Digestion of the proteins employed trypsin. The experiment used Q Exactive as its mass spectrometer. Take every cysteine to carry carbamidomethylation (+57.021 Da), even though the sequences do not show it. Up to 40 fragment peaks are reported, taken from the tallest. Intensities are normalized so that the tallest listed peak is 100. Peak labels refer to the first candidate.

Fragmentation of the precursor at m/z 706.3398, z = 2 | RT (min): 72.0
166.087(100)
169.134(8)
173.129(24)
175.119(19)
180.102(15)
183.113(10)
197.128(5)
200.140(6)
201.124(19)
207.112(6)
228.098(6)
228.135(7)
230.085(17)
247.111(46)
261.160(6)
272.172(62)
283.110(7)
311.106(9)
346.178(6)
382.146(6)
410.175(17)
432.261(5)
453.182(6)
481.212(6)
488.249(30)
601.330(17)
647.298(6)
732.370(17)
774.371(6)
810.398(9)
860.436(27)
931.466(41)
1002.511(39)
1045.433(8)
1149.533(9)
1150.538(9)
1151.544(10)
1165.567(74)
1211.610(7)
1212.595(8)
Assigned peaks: y1 +R at 175.119; y2 +P at 272.172; y7 at 860.436; y8 +A at 931.466; y9 +A at 1002.511; y10 +Y at 1165.567; b2 +VM[Oxidation] at 247.111; b3 +Y at 410.175; b4 +A at 481.212; b2-CH4SO at 183.113; b3-CH4SO at 346.178; b5-CH4SO at 488.249; int LS-CO at 173.129; int LS at 201.124; int M[Oxidation]Y-CO at 283.110; int M[Oxidation]Y at 311.106; int M[Oxidation]YA at 382.146; int M[Oxidation]YAA at 453.182
Potential peptides:
1) VM[Oxidation]YAAEMLSQPR - 99%
Chemical formula: C60H98N16O19S2
Theoretical neutral mass: 1410.6636 Da
Precursor error: +1.1 ppm
Share of listed intensity explained: 61%
Order taken from the database: V1-M2, E6-Q10